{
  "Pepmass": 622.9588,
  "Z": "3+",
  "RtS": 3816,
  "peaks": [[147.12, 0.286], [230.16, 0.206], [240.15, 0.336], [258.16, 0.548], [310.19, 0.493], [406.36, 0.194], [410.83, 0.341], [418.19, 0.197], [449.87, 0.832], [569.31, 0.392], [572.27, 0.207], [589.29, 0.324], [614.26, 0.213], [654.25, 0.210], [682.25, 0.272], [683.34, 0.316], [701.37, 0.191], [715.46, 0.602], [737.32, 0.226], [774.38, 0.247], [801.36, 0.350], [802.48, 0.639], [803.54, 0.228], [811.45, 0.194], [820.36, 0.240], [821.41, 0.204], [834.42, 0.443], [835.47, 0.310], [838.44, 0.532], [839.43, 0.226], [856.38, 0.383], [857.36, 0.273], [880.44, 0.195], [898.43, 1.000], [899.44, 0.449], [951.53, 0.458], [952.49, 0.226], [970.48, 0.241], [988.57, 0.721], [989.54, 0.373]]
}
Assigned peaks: [(147.12, "y1"), (310.19, "y2"), (449.87, "y7 2+"), (569.31, "b4"), (572.27, "y4"), (654.25, "a5"), (682.25, "b5"), (801.36, "y6"), (856.38, "b7"), (880.44, "y7-H2O"), (898.43, "y7"), (899.44, "y7 iso1")]
First choice: [Acetyl]-M[Oxidation]LEHLSSLPTQM[Oxidation]DYK [confident, 99%]
PTMs: acetylation on the N-terminus, oxidation on M1 and oxidation on M12
Chemical formula: C80H127N19O28S2
Theoretical neutral mass: 1865.8539 Da
Precursor mass error: +0.3 ppm
Matched intensity: 35%
Precursor neutral mass: 1865.855 Da
Order not fixed by the main ion series: M1-H4, T10-Q11, M12-D13

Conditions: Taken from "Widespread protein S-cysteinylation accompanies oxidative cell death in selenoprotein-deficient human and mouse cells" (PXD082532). Species listed for the study: Homo sapiens and Mus musculus. Sample details: extract: in-gel tryptic digest. The sample was digested using trypsin. Acquired on Orbitrap Fusion Lumos with HCD. Fragments were measured at unit resolution, so match them within 0.5 m/z.